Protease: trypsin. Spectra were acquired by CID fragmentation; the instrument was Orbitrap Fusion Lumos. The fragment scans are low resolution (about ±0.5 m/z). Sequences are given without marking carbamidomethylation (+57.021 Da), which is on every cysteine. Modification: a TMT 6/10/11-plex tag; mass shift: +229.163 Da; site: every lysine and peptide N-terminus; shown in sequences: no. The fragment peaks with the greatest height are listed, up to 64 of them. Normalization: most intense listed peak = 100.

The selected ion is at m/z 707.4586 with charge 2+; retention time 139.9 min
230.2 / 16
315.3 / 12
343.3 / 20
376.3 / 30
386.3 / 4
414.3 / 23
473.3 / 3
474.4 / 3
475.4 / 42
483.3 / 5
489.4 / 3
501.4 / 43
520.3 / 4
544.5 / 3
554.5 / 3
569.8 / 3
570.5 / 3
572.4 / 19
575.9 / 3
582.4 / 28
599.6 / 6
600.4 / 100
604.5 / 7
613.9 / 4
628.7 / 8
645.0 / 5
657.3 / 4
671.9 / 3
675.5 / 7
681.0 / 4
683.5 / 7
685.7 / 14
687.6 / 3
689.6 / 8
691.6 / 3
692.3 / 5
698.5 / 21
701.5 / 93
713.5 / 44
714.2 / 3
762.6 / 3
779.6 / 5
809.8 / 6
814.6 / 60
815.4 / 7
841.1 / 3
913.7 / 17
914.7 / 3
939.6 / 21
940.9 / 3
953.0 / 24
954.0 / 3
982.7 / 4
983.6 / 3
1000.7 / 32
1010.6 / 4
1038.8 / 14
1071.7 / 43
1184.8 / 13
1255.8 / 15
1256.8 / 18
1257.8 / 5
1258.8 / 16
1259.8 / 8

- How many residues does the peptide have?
  Length: 9 residues.

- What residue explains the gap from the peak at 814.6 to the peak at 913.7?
  Peak-to-peak difference 99.1; matches valine (V), residue mass 99.1.

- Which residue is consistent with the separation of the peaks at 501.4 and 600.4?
  The gap amounts to 99.0; the matching residue is valine (V) at residue mass 99.1.

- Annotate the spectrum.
    376.3 y1
  475.4 y2
  604.5 y3
  701.5 y4
  814.6 y5
  913.7 y6
  1000.7 y7
  1071.7 y8
  343.3 b1
  414.3 b2
  501.4 b3
  600.4 b4
  713.5 b5
  939.6 b7
  1038.8 b8
  683.5 y4-H2O
  982.7 y7-H2O
  483.3 b3-H2O
  582.4 b4-H2O
  315.3 a1
  386.3 a2
  698.5 prec-H2O^2
  815.4 y5 13C
  914.7 y6 13C

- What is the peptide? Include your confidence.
  1. LASVLPEVK | confident, 99%

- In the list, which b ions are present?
  b1, b2, b3, b4, b5, b7 and b8.

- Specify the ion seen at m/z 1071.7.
  At m/z 1071.7: y8, corresponding to the last 8 residues (ASVLPEVK), charge 1+.

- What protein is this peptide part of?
  Histone-lysine N-methyltransferase 2D (KMT2D, O14686), residues 3111 to 3119.

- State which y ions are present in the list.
  y1, y2, y3, y4, y5, y6, y7 and y8.